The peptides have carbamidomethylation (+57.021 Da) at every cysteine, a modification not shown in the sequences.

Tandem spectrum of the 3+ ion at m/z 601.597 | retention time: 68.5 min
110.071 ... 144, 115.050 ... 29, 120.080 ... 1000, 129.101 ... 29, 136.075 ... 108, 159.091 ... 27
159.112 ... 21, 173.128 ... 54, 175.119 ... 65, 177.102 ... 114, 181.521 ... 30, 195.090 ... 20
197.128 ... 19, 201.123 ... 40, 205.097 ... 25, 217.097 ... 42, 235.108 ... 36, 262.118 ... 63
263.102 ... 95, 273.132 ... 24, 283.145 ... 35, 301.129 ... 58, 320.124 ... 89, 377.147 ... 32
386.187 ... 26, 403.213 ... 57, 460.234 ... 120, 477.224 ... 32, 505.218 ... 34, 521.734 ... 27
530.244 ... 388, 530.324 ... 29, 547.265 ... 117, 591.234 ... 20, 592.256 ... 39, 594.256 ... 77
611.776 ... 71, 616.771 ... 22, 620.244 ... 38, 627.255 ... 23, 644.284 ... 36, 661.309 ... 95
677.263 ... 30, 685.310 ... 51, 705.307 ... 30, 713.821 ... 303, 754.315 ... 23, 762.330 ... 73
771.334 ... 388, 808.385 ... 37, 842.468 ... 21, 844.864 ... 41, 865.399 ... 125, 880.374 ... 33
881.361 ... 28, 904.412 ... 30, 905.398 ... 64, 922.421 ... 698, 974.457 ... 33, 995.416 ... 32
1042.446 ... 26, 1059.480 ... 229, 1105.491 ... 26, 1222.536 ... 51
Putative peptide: GGFDGFYHGGFNSGPMR - very strong
PTMs: none | Theoretical neutral mass: 1801.7631 Da | Explained intensity: 87% | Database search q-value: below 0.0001 | Protein: RNA recognition motif-containing protein (TGME49_236540, S8EZK4) | Residues: 258-274 | Taxon: Toxoplasma gondii | Order not fixed by the main ion series: P15-M16
Peaks accounted for: y1 = 175.12, y3 = 403.21, y4 = 460.23, y5 = 547.27, y6 = 661.31, y7 = 808.39, y8 = 865.40, y9 = 922.42, y10 = 1059.48, y10^2 = 530.24, y11 = 1222.54, y11^2 = 611.78, y12^2 = 685.31, y13^2 = 713.82, y14^2 = 771.33, y15^2 = 844.86, b2 = 115.05, b3 = 262.12, b4 = 377.15, b8 = 881.36, y3-NH3 = 386.19, y6-NH3 = 644.28, y9-H2O = 904.41, y9-NH3 = 905.40, y10-NH3 = 1042.45, y10-NH3^2 = 521.73, y13-NH3^2 = 705.31, y14-H2O^2 = 762.33, b12-NH3^2 = 620.24, int GF-CO = 177.10, int HG = 195.09, int GF = 205.10, int FD-CO = 235.11, int FD = 263.10, int YH-CO = 273.13, int YH = 301.13, int GFD = 320.12, int GFYH = 505.22, immonium H = 110.07, immonium F = 120.08, immonium Y = 136.08

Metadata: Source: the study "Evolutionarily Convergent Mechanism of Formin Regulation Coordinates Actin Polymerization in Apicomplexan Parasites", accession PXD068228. organism=Toxoplasma gondii ME49. Sample conditions: strain: ME49; extract: in-gel tryptic digest. Peptides were generated by digestion with trypsin. Spectra from Orbitrap Eclipse.